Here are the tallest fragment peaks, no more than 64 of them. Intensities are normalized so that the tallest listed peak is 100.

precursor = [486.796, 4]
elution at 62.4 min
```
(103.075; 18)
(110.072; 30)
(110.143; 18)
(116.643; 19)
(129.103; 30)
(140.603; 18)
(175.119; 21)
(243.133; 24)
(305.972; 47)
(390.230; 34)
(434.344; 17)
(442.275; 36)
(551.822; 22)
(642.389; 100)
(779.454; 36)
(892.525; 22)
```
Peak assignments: y6+ 642.389 | y7+ 779.454 | y4+ 442.275 | y7++ 390.230 | imm(H) 110.072 | internal EI 243.133 | y10-H2O++ 551.822 | y8+ 892.525 | y1+ 175.119
Possible sequences:
1. VIKGAEILEVLHSLPAVR, very likely, 90%
Modifications: none
Molecular formula: C89H154N24O24
Calculated monoisotopic mass: 1943.1568 Da
Matched intensity: 66%
Cleavages seen: 5 of 17
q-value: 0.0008
Protein: 26S proteasome non-ATPase regulatory subunit 6 (PSMD6, Q15008)
Position in protein: 240-257
Organism: Homo sapiens

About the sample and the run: The sample analysed here came from Homo sapiens. The sample: run type: fraction series; material: kidney cortex biopsy, pooled; fraction: gel slice 15. Enzymatic digestion was performed using trypsin. The experiment used Q Exactive HF as its mass spectrometer.